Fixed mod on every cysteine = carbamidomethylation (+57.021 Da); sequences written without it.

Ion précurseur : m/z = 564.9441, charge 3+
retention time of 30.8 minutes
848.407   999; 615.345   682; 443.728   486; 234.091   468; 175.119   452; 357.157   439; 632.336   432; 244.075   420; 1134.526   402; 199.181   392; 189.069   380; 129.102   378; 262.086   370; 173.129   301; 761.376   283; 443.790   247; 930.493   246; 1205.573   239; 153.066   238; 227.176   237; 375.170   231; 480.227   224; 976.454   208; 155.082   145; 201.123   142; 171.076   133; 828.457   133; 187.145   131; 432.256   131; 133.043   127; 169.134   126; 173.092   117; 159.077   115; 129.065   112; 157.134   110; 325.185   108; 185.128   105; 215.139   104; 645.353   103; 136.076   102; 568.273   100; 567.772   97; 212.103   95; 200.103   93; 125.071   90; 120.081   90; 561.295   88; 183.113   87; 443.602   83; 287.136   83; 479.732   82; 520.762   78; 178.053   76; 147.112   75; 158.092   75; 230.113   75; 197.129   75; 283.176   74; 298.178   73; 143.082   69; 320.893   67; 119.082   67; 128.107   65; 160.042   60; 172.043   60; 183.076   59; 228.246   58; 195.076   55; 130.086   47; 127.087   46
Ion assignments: 133.043 a1; 157.134 int. LA-CO; 158.092 y1-NH3; 159.077 int. AS; 175.119 y1; 185.128 int. LA; 187.145 int. TL-CO; 197.129 int. TL-H2O; 199.181 int. LL-CO; 200.103 int. AQ; 212.103 int. ASA-H2O; 215.139 int. TL; 227.176 int. LL; 230.113 int. ASA; 234.091 a2; 244.075 b2-H2O; 262.086 b2; 287.136 y2-NH3; 357.157 b3-H2O; 375.170 b3; 432.256 y3; 479.732 y8-H2O++; 480.227 y8-NH3++; 561.295 y4; 567.772 y10++; 568.273 y10++ M+1; 632.336 y5; 761.376 y6; 848.407 y7; 976.454 y8; 1134.526 y10; 1205.573 y11
Possible peptides:
  CTLLASAQSEAEKER (confidence 99%)
Modified residues: only the fixed ones; Molecular formula: C68H117N21O27S; Error: -2.6 ppm; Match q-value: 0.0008; From protein: U5 small nuclear ribonucleoprotein 200 kDa helicase (SNRNP200, O75643); Residues: 331-345; Organism: Homo sapiens; Neutral mass: 1691.810 Da; Peptide ends: one end was not made by the enzyme; Order not fixed by the main ion series: C1-T2, S6-A7, K13-E14

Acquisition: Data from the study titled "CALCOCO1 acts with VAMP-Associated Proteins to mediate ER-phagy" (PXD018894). Material from Homo sapiens was analysed. The sample: strain: Flp-In T-REx HEK293; material: cell lysate; genotype: stable expression of EGFP-CALCOCO1; treatment: bait: EGFP-CALCOCO1; extract: GFP immunoprecipitate. The protein sample was treated with trypsin for digestion. The measurements used Q Exactive as the mass spectrometer and HCD for fragmentation.